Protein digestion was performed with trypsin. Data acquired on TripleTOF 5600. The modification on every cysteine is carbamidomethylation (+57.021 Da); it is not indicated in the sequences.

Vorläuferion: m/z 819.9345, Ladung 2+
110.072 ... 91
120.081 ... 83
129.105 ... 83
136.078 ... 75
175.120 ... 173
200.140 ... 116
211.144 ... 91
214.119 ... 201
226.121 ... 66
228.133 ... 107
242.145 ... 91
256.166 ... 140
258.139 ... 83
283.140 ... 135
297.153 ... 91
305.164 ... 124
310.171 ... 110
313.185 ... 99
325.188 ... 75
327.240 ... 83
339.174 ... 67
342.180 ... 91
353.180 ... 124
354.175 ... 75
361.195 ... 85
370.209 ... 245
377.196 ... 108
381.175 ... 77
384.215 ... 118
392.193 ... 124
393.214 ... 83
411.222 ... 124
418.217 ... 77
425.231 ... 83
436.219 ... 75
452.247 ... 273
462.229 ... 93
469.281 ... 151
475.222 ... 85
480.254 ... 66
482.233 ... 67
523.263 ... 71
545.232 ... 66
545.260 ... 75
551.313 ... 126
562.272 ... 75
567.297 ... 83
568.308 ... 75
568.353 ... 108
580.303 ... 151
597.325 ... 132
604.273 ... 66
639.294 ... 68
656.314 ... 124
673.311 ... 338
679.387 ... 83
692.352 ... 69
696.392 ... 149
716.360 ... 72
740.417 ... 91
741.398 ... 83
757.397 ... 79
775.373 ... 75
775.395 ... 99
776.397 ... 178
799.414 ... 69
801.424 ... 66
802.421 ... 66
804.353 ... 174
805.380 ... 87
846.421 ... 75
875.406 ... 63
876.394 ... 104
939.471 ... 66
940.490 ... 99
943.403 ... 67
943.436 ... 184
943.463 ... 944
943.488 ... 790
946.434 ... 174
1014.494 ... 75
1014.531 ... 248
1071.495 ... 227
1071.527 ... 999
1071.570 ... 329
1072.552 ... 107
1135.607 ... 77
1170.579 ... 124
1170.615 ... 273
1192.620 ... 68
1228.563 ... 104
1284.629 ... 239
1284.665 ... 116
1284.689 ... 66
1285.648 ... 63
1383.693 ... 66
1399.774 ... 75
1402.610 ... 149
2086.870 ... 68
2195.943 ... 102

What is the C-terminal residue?
Arginine, i.e. R.

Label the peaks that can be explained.
a(2) 129.105; y(1) 175.120; int GGV 214.119; int GAP 226.121; int VGA 228.133; b(3) 256.166; int PAGG 283.140; int VGAP 325.188; int NVGA 342.180; int GVVN 370.209; y(3) 377.196; b(5)-NH3 452.247; b(5) 469.281; y(5)-NH3 545.260; b(6)-NH3 551.313; y(5) 562.272; b(6) 568.353; b(8)-NH3 679.387; y(15)++ 692.352; b(8) 696.392; y(8) 775.395; y(9) 846.421; y(10) 943.488; y(11) 1014.531; y(12) 1071.527; y(13) 1170.615; y(14) 1284.665; y(15) 1383.693

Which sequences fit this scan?
VGVVNVGAPAGGVNAAMR [0.90]

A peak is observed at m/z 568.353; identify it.
The ion b(6) accounts for m/z 568.353: the first 6 residues (VGVVNV), charge 1+.

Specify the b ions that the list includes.
b3, b5, b6 and b8.

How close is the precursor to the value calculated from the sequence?
Against the calculated m/z of 819.9409, the error is -7.8 ppm.